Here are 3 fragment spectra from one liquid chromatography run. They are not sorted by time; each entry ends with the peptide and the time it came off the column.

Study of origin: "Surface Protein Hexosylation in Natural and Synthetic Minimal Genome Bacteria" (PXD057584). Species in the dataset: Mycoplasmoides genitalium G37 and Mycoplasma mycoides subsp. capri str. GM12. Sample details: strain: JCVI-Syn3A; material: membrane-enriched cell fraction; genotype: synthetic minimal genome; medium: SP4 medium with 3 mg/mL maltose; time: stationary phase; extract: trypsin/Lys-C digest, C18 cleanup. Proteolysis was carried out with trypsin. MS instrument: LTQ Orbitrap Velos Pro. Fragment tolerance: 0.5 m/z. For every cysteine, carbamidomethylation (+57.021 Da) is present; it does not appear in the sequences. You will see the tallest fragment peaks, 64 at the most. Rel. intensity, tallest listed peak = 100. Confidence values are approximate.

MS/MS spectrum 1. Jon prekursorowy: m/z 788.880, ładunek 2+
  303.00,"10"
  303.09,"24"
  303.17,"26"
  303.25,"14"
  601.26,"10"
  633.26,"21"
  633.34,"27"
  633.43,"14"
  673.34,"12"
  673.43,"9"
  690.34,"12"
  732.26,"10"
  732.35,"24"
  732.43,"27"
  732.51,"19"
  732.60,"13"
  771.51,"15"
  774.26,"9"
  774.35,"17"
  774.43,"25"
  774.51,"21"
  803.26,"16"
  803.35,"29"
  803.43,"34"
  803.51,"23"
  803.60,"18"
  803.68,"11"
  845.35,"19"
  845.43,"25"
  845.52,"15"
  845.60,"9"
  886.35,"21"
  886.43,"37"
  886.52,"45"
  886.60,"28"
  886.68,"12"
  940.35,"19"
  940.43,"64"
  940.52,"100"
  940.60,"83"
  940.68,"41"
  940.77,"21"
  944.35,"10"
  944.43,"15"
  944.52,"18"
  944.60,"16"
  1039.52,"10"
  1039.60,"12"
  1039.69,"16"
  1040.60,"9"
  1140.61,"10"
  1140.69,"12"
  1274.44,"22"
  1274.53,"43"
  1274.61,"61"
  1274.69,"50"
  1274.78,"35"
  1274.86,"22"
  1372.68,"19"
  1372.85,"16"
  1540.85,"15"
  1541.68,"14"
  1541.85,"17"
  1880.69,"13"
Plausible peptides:
  GFMTTVHAVTNDQR, near certain
Peak identities: 303.17 -> y2; 633.34 -> y5; 732.43 -> y6; 774.43 -> b7; 803.43 -> y7; 845.43 -> b8; 940.52 -> y8; 944.52 -> b9; 1039.69 -> y9; 1040.60 -> y9 M+1; 1140.69 -> y10; 1274.61 -> b12; 1372.68 -> y12
Eluted at 58.2 min

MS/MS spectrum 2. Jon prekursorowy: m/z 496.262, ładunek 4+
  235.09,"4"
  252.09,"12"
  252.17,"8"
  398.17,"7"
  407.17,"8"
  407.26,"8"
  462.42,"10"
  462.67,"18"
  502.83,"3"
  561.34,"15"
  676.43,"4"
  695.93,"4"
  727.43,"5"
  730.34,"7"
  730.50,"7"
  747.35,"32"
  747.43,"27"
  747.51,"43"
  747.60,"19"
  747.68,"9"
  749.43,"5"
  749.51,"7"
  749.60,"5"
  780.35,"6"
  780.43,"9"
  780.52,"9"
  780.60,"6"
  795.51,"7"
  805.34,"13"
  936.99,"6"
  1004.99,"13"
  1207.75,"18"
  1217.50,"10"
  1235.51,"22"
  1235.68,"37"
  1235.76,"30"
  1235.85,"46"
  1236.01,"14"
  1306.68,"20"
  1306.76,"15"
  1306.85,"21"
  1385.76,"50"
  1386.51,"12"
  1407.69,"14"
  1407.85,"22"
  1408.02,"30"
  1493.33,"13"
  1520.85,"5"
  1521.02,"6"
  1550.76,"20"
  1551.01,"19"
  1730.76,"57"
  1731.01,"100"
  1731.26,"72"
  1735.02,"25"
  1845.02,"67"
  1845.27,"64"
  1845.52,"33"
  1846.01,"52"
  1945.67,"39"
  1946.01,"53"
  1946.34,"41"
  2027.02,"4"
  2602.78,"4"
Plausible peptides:
  HNPLLTHSTPHWEIATK, near certain
Peak identities: 235.09 -> b2-NH3; 252.09 -> b2; 462.42 -> b4; 561.34 -> y5; 676.43 -> b6; 730.34 -> y6-NH3; 747.51 -> y6; 795.51 -> b7-H2O; 1207.75 -> a11; 1235.85 -> b11; 1306.85 -> y11; 1408.02 -> y12; 1521.02 -> y13; 1550.76 -> b13; 1731.01 -> y15; 1735.02 -> b15; 1845.02 -> y16
Eluted at 62.7 min

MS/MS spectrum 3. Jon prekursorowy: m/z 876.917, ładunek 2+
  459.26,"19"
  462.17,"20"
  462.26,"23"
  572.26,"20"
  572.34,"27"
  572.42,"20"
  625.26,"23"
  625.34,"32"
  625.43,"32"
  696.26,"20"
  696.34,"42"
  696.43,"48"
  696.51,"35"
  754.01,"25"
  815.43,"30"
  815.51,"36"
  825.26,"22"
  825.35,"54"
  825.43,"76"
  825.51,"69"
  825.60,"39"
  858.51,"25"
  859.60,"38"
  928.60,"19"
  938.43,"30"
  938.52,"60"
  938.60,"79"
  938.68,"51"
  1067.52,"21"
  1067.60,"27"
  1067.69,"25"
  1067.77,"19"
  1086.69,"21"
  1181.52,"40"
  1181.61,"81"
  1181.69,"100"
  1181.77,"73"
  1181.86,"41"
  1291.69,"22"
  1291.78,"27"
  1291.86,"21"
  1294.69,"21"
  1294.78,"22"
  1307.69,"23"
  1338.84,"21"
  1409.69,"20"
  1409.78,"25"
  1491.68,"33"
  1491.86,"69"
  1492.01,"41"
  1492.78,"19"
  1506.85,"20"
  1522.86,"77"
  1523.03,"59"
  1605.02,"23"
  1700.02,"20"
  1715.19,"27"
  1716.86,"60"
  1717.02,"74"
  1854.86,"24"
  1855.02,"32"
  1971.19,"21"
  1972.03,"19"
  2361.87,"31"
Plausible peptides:
  TELDINEIEAYNSNK, near certain
Peak identities: 459.26 -> b4; 462.26 -> y4; 572.34 -> b5; 625.34 -> y5; 696.43 -> y6; 815.51 -> b7; 825.43 -> y7; 928.60 -> b8; 938.60 -> y8; 1067.60 -> y9; 1181.69 -> y10; 1291.78 -> b11; 1294.78 -> y11; 1409.78 -> y12; 1522.86 -> y13
Eluted at 72.2 min